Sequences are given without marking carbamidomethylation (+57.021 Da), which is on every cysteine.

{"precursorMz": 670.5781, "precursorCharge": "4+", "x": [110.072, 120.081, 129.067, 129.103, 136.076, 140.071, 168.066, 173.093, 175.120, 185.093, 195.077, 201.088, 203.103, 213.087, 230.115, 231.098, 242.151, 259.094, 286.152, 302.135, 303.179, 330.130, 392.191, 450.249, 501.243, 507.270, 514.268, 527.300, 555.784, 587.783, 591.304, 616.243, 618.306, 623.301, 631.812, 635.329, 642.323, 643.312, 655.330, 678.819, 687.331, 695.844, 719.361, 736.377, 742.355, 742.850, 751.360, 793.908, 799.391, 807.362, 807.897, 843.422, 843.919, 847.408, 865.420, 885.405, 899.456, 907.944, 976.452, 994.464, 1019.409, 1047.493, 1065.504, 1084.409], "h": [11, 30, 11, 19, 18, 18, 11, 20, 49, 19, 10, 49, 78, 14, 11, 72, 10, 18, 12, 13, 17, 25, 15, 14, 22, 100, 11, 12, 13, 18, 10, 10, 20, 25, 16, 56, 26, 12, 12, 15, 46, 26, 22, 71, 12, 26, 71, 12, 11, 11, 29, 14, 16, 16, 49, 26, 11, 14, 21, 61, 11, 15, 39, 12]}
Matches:
* RLQEDKEQM[+15.9949]AQQLAEETQGFQR (confidence 99%)
Elemental formula: C110H179N35O41S
Precursor error: +4.3 ppm
Matched intensity: 80%
Bonds covered: 17 of 21
Protein match: Plectin (PLEC, Q15149)
Taxon: Homo sapiens
Assignments: 120.081 -> immonium F; 173.093 -> int(AE-CO); 175.120 -> y1; 201.088 -> int(AE); 203.103 -> int(ET-CO); 213.087 -> int(ET-H2O); 230.115 -> int(TQ); 231.098 -> int(ET); 242.151 -> int(LQ); 259.094 -> int(EE); 286.152 -> y2-NH3; 303.179 -> y2; 330.130 -> int(AEE); 392.191 -> b9³⁺; 450.249 -> y3; 501.243 -> b12³⁺; 507.270 -> y4; 514.268 -> b8²⁺; 527.300 -> b4; 587.783 -> b9²⁺; 618.306 -> y5-NH3; 623.301 -> b10²⁺; 635.329 -> y5; 642.323 -> b5; 678.819 -> b11-NH3²⁺; 687.331 -> b11²⁺; 736.377 -> y6; 742.355 -> b12-H2O²⁺; 742.850 -> b12-NH3²⁺; 751.360 -> b12²⁺; 799.391 -> b13-NH3²⁺; 807.897 -> b13²⁺; 843.422 -> b14²⁺; 843.919 -> b14²⁺ 13C; 847.408 -> y7-H2O; 865.420 -> y7; 899.456 -> b7; 907.944 -> b15²⁺; 976.452 -> y8-H2O; 994.464 -> y8; 1047.493 -> y9-H2O; 1065.504 -> y9

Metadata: The sample was obtained from Homo sapiens. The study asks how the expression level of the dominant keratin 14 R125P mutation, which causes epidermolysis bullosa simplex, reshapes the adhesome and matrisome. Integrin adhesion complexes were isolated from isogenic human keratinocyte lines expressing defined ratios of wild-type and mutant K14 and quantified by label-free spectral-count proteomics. Recorded for this sample: material: integrin adhesion complexes from keratinocytes; time: 72 h culture; extract: DTBP-crosslinked integrin adhesion complex isolation, in-gel trypsin digestion. enzyme=trypsin. The instrument was Q Exactive HF.